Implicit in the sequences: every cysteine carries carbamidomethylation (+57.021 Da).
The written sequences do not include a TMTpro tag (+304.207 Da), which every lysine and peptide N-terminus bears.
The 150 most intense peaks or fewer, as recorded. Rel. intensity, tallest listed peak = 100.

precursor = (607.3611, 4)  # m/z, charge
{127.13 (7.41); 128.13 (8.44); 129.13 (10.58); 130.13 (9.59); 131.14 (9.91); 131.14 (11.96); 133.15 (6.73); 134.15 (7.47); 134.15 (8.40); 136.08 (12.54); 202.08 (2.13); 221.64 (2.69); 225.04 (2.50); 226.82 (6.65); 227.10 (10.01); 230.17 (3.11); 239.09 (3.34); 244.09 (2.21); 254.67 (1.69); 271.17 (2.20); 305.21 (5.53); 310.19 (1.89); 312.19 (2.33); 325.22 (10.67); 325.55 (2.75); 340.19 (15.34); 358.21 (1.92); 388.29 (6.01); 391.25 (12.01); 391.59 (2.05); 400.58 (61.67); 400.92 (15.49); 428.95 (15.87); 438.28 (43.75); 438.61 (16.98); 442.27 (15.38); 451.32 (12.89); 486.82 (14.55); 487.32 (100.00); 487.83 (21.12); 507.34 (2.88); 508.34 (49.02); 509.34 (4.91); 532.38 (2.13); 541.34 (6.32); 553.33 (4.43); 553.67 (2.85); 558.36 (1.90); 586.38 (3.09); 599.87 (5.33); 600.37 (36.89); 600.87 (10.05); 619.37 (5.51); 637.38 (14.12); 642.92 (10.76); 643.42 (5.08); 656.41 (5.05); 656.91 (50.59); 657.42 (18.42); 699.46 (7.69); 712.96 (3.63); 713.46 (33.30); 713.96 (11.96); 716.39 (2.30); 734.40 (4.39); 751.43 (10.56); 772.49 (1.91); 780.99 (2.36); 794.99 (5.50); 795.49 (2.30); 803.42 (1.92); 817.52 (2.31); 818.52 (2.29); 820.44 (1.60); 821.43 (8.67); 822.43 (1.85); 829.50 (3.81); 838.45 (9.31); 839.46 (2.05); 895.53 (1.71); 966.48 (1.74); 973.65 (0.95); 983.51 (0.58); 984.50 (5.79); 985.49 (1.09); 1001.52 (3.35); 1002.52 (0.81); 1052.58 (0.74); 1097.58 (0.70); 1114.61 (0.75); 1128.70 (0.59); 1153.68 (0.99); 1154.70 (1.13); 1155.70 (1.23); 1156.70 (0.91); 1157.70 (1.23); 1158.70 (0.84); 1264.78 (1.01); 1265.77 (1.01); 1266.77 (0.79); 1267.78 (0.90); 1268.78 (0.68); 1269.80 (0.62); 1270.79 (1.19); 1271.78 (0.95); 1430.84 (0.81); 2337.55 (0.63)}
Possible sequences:
#1 HVKPELIYSNEGK (very high)
Mods: only the fixed ones
Formula: C92[13C]21H183N21[15N]6O30
Precursor mass error: +0.1 ppm
Bond coverage: 11 of 12
Source protein: Uncharacterized protein (Bd0857, Q6MPJ6)
Residues: 207-219
Precursor neutral mass: 2425.415 Da
Order not shown by the fragments: P4-E5
Peaks accounted for:
mz,ion
127.13,reporter ion
128.13,reporter ion
129.13,reporter ion
130.13,reporter ion
131.14,reporter ion
131.14,reporter ion
133.15,reporter ion
134.15,reporter ion
134.15,reporter ion
136.08,imm. Y
202.08,internal SN
221.64,b1^2
227.10,internal PE
244.09,internal NE
254.67,y2^2
271.17,b2^2
305.21,intact tag
310.19,y3-H2O^2
325.22,b3^3
325.55,b3^3+i
340.19,internal PEL
400.58,b5^3
400.92,b5^3+i
438.28,b6^3
438.61,b6^3+i
442.27,b1
451.32,y1
487.32,b3^2
487.83,b3^2+i
508.34,y2
509.34,y2+i
532.38,internal VK
541.34,b2
600.37,b5^2
600.87,b5^2+i
619.37,y3-H2O
637.38,y3
656.91,b6^2
657.42,b6^2+i
713.46,b7^2
713.96,b7^2+i
734.40,y4-NH3
751.43,y4
772.49,internal KPEL
794.99,b8^2
795.49,b8^2+i
820.44,y5-H2O
821.43,y5-NH3
822.43,y5-NH3+i
829.50,b9-H2O^2
838.45,y5
839.46,y5+i
895.53,b10^2
973.65,b3
983.51,y6-H2O
984.50,y6-NH3
985.49,y6-NH3+i
1001.52,y6
1002.52,y6+i
1097.58,y7-NH3
1114.61,y7

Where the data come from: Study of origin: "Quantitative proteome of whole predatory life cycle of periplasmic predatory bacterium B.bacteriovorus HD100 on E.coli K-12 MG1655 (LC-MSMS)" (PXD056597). The sample comes from Bdellovibrio bacteriovorus HD100. Protein cleavage by trypsin. Run on Orbitrap Fusion Lumos.